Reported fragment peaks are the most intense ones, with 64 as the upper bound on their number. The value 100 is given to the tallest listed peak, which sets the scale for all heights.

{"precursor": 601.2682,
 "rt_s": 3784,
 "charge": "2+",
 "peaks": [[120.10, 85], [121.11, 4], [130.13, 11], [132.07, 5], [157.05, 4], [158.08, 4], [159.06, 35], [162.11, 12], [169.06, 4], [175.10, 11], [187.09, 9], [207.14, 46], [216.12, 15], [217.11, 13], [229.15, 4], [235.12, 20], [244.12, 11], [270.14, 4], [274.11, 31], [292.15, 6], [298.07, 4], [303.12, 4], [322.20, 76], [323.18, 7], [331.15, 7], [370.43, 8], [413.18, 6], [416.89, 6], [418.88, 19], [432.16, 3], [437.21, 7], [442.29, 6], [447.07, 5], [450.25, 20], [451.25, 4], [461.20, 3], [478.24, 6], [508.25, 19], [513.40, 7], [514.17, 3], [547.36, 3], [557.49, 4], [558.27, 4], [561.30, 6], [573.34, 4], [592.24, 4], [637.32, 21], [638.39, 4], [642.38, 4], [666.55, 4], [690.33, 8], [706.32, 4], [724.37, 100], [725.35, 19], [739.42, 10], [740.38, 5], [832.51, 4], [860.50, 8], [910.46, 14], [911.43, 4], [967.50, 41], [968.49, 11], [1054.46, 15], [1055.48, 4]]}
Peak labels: 724.37 [y6]; 322.20 [y2]; 207.14 [a2]; 967.50 [y8]; 159.06 [Imm-W]; 274.11 [b3-H2O]; 637.32 [y5]; 235.12 [b2]; 450.25 [a4]; 725.35 [y6+i]; 508.25 [y4]; 1054.46 [y9]; 910.46 [y7]; 968.49 [y8+i]; 175.10 [y1]; 437.21 [y3]; 292.15 [b3]; 478.24 [b4]; 706.32 [y6-H2O]; 158.08 [y1-NH3]; 638.39 [y5+i]; 157.05 [y1-H2O]; 592.24 [precursor-H2O²⁺]; 1055.48 [y9+i]; 911.43 [y7+i]; 547.36 [b5-H2O]; 461.20 [b4-NH3]
Peptide: FSGWSEADFR
Assignment confidence: 99%
Modified residues: none; Matched intensity: 62%; Backbone bonds with an ion: 9 of 9; Source protein: 2,3,4,5-tetrahydropyridine-2,6-dicarboxylate N-succinyltransferase (dapD, A0ABU5LMS2); Protein positions: 93-102; Neutral mass: 1200.522 Da; Order not shown by the fragments: none

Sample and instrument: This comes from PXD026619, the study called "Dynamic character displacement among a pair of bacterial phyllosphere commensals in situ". Species in the dataset: Rhizobium sp. Leaf68 and Sphingomonas sp. Leaf257. Proteins were cut into peptides with trypsin. The instrument in this experiment was Orbitrap Fusion; ions were fragmented by HCD. Fragment m/z values are accurate only to about 0.5.